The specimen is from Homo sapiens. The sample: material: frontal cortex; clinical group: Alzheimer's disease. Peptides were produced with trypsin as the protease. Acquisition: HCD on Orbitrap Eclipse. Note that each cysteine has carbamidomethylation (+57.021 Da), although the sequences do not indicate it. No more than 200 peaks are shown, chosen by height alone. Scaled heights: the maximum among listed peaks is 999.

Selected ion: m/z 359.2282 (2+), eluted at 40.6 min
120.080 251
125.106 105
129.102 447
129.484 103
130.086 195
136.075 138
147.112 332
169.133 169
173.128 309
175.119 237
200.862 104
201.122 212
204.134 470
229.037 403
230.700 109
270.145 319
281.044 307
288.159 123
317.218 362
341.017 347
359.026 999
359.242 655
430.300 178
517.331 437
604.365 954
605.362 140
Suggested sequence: LSSLLGK
Confidence: 0.50
Not ruled out: LSSILGK (prob. 0.50)
Mass alone cannot separate the I and L versions.
Marked peaks (top candidate): 129.102 y1-H2O, 130.086 y1-NH3, 147.112 y1, 173.128 a2, 201.122 b2, 204.134 y2, 270.145 b3-H2O, 288.159 b3, 317.218 y3, 430.300 y4, 517.331 y5, 604.365 y6, 605.362 y6 isotope